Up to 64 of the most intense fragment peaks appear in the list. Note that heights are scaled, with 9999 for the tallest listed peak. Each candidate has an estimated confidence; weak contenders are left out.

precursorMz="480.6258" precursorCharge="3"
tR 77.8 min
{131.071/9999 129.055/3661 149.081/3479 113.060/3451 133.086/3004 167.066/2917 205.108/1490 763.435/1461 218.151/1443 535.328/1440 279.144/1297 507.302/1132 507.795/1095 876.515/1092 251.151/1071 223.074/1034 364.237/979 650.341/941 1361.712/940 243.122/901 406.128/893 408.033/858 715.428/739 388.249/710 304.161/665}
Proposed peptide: VTLIHIIDFGLAK
Posterior probability: 0.99
Modified residues: none | Molecular formula: C69H114N16O17 | Calculated monoisotopic mass: 1438.8548 Da | Mass error: +0.5 ppm | Bond coverage: 7 of 12 | Protein: Casein kinase I (CK1, Q8IHZ9) | Residues: 142-154 | Order taken from the database: V1-I4, G10-L11, A12-K13
Fragment annotation: {"763.435": "y7", "218.151": "y2", "535.328": "y5", "507.302": "y9++", "876.515": "y8", "650.341": "y6", "388.249": "y4"}

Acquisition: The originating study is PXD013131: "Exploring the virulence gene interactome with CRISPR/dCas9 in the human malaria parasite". The sample analysed here came from Plasmodium falciparum 3D7. Conditions of this sample: strain: 3D7. The sample was digested using trypsin. The instrument in this experiment was Q Exactive HF-X; ions were fragmented by HCD.